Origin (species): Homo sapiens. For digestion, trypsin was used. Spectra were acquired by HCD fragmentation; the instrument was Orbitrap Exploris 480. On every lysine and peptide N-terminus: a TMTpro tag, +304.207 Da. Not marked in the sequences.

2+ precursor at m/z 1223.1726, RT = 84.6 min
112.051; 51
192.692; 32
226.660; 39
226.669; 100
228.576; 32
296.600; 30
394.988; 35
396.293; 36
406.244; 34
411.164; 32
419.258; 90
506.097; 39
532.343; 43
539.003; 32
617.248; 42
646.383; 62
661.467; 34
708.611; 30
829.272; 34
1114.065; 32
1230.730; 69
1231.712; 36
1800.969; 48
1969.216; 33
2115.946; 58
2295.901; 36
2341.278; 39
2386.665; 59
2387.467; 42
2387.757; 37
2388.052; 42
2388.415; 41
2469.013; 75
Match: NLNPEDIDQLITISGMVIR
Reliability: toss-up, 60%
Other possibilities: something else - toss-up, 40%
Annotated peaks:
112.051; 51 none
192.692; 32 none
226.660; 39 none
226.669; 100 none
228.576; 32 none
296.600; 30 none
394.988; 35 none
396.293; 36 none
406.244; 34 none
411.164; 32 none
419.258; 90 b1
506.097; 39 none
532.343; 43 b2
539.003; 32 none
617.248; 42 none
646.383; 62 b3
661.467; 34 none
708.611; 30 none
829.272; 34 none
1114.065; 32 none
1230.730; 69 y11
1231.712; 36 none
1800.969; 48 none
1969.216; 33 none
2115.946; 58 none
2295.901; 36 none
2341.278; 39 none
2386.665; 59 none
2387.467; 42 none
2387.757; 37 none
2388.052; 42 none
2388.415; 41 none
2469.013; 75 none